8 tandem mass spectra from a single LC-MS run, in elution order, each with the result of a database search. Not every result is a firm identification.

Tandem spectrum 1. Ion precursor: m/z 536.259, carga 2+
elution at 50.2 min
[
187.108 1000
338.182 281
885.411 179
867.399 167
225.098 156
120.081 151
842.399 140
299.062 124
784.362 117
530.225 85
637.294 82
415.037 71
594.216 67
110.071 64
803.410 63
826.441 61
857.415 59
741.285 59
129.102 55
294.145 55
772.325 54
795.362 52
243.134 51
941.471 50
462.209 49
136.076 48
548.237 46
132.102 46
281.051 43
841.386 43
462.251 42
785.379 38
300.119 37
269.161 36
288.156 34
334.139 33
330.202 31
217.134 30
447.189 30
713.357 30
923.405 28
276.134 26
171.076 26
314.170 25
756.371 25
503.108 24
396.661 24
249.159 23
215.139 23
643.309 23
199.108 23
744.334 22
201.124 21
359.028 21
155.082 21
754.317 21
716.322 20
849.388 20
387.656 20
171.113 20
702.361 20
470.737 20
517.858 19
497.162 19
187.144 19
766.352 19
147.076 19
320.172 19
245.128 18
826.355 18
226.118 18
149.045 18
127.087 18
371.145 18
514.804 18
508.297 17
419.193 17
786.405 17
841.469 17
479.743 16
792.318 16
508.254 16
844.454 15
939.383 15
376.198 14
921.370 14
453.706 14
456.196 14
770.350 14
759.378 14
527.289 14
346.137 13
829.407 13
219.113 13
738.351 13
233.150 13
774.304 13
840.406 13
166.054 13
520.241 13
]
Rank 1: SHLPSDFTPA
Posterior probability: 0.90
Other candidates: none in contention
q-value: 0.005; From protein: Hemoglobin subunit alpha (HBA, P01966); Species: Bos taurus; Stretches of unproven order: S1-H2, P4-D6, P9-A10
Peak identities:
| m/z | ion |
|---|---|
| 187.108 | y2 |
| 288.156 | y3 |
| 225.098 | b2 |
| 338.182 | b3 |
| 637.294 | b6 |
| 784.362 | b7 |
| 885.411 | b8 |
| 716.322 | y7-H2O |
| 829.407 | y8-H2O |
| 320.172 | b3-H2O |
| 766.352 | b7-H2O |
| 867.399 | b8-H2O |
| 756.371 | a7 |
| 857.415 | a8 |
| 171.113 | int(TP-CO) |
| 199.108 | int(TP) |
| 300.119 | int(PSD) |
| 447.189 | int(PSDF) |
| 548.237 | int(PSDFT) |
| 110.071 | imm(H) |
| 120.081 | imm(F) |

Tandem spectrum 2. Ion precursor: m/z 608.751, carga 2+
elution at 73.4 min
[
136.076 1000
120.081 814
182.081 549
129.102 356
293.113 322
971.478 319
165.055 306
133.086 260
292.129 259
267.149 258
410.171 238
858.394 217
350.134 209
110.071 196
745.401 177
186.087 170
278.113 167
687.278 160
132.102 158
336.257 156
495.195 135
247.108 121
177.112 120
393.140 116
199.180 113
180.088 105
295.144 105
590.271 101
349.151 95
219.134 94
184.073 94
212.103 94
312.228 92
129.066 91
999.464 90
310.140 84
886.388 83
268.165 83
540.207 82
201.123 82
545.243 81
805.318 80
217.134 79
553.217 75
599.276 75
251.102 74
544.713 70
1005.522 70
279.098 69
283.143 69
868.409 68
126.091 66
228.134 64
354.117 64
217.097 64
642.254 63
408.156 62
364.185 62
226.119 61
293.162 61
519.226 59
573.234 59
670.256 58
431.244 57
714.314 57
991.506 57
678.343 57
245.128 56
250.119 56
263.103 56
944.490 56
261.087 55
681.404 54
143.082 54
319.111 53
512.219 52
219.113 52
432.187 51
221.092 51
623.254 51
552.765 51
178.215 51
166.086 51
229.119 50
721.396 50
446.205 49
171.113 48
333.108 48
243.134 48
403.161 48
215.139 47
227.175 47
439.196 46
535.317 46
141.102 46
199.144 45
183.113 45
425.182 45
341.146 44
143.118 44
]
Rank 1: FFDYNYGQY
Posterior probability: 0.95
Other candidates: none in contention
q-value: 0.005; From protein: Lathosterol oxidase (SC5D, O75845); Species: Homo sapiens; Stretches of unproven order: Y6-G7
Peak identities:
| m/z | ion |
|---|---|
| 182.081 | y1 |
| 310.140 | y2 |
| 295.144 | b2 |
| 410.171 | b3 |
| 573.234 | b4 |
| 687.278 | b5 |
| 292.129 | y2-H2O |
| 293.113 | y2-NH3 |
| 349.151 | y3-H2O |
| 350.134 | y3-NH3 |
| 670.256 | b5-NH3 |
| 267.149 | a2 |
| 545.243 | a4 |
| 393.140 | int(DYN) |
| 540.207 | int(FDYN) |
| 120.081 | imm(F) |
| 136.076 | imm(Y) |

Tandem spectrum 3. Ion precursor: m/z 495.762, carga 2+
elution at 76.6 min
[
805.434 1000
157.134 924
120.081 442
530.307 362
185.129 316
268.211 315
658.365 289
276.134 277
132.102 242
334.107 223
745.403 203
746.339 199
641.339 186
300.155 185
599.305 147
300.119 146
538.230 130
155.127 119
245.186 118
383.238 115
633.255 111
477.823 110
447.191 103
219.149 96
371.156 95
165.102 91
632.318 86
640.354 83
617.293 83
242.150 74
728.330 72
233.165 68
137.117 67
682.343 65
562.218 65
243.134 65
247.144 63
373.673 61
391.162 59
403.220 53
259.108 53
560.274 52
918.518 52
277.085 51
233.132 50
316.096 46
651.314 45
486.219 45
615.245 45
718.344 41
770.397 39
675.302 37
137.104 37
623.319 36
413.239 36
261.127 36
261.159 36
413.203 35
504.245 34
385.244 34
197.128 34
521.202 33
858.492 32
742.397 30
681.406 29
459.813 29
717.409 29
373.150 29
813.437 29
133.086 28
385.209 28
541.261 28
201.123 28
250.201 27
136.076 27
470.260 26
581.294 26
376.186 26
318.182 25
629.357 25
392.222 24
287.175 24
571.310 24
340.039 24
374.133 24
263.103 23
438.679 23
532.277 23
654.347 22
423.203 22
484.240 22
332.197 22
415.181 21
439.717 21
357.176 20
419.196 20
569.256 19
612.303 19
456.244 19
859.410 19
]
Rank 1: IADLGEM[Oxidation]IL
Posterior probability: 0.98
Other candidates: none in contention
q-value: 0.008; Stretches of unproven order: I1-A2
Peak identities:
| m/z | ion |
|---|---|
| 132.102 | y1 |
| 245.186 | y2 |
| 392.222 | y3 |
| 185.129 | b2 |
| 300.155 | b3 |
| 413.239 | b4 |
| 470.260 | b5 |
| 599.305 | b6 |
| 746.339 | b7 |
| 560.274 | y5-H2O |
| 742.397 | y7-CH4SO |
| 813.437 | y8-CH4SO |
| 581.294 | b6-H2O |
| 682.343 | b7-CH4SO |
| 728.330 | b7-H2O |
| 157.134 | a2 |
| 385.244 | a4 |
| 571.310 | a6 |
| 718.344 | a7 |
| 316.096 | int(GEM[Oxidation]-H2O) |
| 334.107 | int(GEM[Oxidation]) |
| 357.176 | int(ADLG) |
| 415.181 | int(DLGE) |
| 447.191 | int(LGEM[Oxidation]) |

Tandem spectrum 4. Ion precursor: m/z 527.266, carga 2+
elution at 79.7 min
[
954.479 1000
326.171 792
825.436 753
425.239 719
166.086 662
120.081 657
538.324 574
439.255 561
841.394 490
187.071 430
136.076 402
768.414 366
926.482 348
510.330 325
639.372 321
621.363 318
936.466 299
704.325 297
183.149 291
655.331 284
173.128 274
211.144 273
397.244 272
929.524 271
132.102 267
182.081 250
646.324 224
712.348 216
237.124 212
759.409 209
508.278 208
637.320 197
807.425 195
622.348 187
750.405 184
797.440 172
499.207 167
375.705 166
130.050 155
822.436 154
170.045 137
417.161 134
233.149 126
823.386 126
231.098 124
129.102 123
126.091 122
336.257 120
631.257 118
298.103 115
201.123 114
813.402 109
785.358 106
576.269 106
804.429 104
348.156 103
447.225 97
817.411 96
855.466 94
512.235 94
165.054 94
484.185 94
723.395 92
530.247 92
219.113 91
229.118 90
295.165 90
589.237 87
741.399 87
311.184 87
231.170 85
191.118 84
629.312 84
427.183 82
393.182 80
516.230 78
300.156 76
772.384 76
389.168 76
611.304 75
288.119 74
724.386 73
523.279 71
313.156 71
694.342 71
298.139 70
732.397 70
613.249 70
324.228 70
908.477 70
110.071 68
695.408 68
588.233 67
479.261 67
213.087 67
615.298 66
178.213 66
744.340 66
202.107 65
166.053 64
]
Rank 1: FAEVEQIAF
Posterior probability: 0.70
Other candidates: FAEVEQLAF (0.20)
These differ only by I and L, which have the same mass.
Peak identities for the leading candidate:
| m/z | ion |
|---|---|
| 166.086 | y1 |
| 237.124 | y2 |
| 219.113 | b2 |
| 348.156 | b3 |
| 447.225 | b4 |
| 576.269 | b5 |
| 704.325 | b6 |
| 817.411 | b7 |
| 191.118 | a2 |
| 120.081 | imm(F) |

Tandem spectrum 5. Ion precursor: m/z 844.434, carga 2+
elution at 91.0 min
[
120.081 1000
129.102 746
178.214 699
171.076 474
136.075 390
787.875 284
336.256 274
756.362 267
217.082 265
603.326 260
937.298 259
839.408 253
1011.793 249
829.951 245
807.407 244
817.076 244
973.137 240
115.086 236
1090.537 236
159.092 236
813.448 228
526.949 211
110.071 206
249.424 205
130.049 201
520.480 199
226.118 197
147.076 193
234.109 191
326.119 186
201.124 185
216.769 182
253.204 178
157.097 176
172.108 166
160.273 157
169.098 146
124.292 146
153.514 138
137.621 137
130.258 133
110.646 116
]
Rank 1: no peptide assigned

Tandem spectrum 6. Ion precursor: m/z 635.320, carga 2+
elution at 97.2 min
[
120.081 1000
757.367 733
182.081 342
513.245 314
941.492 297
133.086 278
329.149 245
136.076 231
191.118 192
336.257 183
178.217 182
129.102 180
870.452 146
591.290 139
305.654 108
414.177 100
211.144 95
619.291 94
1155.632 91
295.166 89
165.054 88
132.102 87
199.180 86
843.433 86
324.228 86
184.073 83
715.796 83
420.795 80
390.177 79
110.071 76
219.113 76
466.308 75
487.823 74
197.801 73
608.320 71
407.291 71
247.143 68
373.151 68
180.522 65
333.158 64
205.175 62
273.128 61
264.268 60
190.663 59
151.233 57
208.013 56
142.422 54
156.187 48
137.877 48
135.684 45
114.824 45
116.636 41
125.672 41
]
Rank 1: HFEVPFIAFY
Posterior probability: 0.98
Other candidates: none in contention
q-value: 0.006; From protein: Transcription elongation factor SPT6 (SUPT6H, Q7KZ85); Species: Homo sapiens; Stretches of unproven order: H1-E3
Peak identities:
| m/z | ion |
|---|---|
| 182.081 | y1 |
| 329.149 | y2 |
| 414.177 | b3 |
| 513.245 | b4 |
| 305.654 | b5^2 |
| 757.367 | b6 |
| 870.452 | b7 |
| 941.492 | b8 |
| 191.118 | int(AF-CO) |
| 219.113 | int(AF) |
| 110.071 | imm(H) |
| 120.081 | imm(F) |
| 136.076 | imm(Y) |

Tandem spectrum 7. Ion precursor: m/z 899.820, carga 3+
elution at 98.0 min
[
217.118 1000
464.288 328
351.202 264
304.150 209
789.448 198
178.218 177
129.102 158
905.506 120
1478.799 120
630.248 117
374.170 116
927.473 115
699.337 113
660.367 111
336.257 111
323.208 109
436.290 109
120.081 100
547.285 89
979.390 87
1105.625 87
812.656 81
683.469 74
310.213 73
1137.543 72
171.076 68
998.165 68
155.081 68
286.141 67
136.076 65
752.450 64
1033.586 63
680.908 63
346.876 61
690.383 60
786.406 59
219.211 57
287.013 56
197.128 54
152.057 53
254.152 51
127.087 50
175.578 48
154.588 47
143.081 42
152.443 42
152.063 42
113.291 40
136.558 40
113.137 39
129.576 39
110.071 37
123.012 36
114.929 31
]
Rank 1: no confident match

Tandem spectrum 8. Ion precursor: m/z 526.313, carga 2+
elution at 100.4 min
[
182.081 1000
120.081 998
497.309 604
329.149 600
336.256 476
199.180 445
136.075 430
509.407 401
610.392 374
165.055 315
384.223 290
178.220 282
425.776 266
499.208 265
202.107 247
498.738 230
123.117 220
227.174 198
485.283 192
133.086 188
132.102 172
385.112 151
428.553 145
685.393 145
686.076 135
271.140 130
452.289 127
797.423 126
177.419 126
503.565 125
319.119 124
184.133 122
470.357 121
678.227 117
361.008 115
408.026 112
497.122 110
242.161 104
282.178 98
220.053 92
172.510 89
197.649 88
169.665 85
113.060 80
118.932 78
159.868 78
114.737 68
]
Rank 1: LIAAQLLFY
Posterior probability: 0.90
Other candidates: none in contention
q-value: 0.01; From protein: Mannose-P-dolichol utilization defect 1 protein (MPDU1, O75352); Species: Homo sapiens; Stretches of unproven order: A3-Q5
Peak identities:
| m/z | ion |
|---|---|
| 182.081 | y1 |
| 329.149 | y2 |
| 227.174 | b2 |
| 497.309 | b5 |
| 610.392 | b6 |
| 199.180 | a2 |
| 271.140 | int(AAQ) |
| 384.223 | int(IAAQ) |
| 120.081 | imm(F) |
| 136.075 | imm(Y) |

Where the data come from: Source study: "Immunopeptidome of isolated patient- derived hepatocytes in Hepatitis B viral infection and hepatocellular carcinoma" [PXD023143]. The sample analysed here came from Homo sapiens. Sample conditions: extract: HLA-I bound peptides (immunoprecipitation). Note that the peptides were measured with no protease digestion. Mass spectrometer: Orbitrap Fusion Lumos. Fragmentation method: HCD.